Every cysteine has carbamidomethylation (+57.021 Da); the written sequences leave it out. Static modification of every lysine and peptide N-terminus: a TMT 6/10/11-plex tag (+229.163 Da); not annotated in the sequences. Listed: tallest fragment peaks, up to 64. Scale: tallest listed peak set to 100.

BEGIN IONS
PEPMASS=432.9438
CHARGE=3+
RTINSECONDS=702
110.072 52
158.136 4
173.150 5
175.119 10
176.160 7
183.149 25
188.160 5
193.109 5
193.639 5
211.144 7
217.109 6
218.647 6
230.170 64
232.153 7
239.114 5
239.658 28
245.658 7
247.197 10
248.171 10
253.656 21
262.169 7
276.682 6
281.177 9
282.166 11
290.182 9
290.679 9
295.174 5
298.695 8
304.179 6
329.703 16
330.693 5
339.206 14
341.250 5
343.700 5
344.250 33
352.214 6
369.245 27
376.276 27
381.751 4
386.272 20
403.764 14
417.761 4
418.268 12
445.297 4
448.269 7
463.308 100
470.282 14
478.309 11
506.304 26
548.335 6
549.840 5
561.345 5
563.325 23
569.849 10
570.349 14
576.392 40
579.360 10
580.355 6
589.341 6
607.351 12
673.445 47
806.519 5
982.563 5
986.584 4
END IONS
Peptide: RHTPLSK
Confidence in the match: 0.99
Molecular formula: C52[13C]8H103N15[15N]2O14
Calculated mass: 1295.8079 Da
Precursor error: +1.2 ppm
Bonds covered: 6 of 6
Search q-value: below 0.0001
Precursor neutral mass: 1295.810 Da
Order not fixed by the main ion series: none
Annotated peaks: H immonium 110.072, int PL-CO 183.149, b(1)++ 193.639, int PL 211.144, whole tag 230.170, int HT 239.114, b(2)-NH3++ 253.656, b(2)++ 262.169, b(3)-NH3++ 304.179, b(4)-H2O++ 352.214, y(1)+ 376.276, b(1)+ 386.272, b(5)++ 417.761, y(2)-H2O+ 445.297, y(2)+ 463.308, b(2)-NH3+ 506.304, y(3)+ 576.392, b(3)-NH3+ 607.351, y(4)+ 673.445

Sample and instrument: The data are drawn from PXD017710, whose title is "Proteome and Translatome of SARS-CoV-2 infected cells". The sample comes from Homo sapiens. Sample conditions: run type: fraction series; material: cells; fraction: 7. Proteolysis was carried out with trypsin. Setup: Q Exactive HF, HCD.